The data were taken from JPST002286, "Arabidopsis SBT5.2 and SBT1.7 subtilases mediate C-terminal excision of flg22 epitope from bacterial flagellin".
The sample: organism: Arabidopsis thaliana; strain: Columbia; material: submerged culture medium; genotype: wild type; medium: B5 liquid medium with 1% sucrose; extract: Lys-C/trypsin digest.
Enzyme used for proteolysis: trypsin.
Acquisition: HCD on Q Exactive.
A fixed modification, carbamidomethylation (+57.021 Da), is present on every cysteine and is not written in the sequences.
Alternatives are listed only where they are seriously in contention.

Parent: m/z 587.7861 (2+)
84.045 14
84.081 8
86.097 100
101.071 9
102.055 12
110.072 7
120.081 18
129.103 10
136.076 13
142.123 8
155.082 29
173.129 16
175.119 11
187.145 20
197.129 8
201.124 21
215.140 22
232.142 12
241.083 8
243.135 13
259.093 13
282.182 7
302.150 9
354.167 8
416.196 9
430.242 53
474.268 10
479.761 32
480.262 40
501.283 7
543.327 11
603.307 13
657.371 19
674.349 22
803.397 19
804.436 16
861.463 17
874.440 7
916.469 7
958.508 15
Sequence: EELEAELEGR
Posterior probability: 0.90
Monoisotopic mass: 1173.5513 Da | Error: +5.4 ppm | Explained intensity: 36% | Cleavages seen: 7 of 9 | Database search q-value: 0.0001 | Order not fixed by the main ion series: L7-E8
Peak identities:
175.119,y1 +R
232.142,y2 +G
474.268,y4 +LE
603.307,y5 +E
674.349,y6 +A
803.397,y7 +E
916.469,y8 +L
259.093,b2 +EE
241.083,b2-H2O
354.167,b3-H2O
102.055,a1
84.045,imm. E-H2O
86.097,imm. L/I
Further peaks fit a co-eluting peptide: ITPGFNLPASR [z=2] - b2 215.140, y4 430.242, y5 543.327, y6 657.371, y7 804.436, y8 861.463, y9 958.508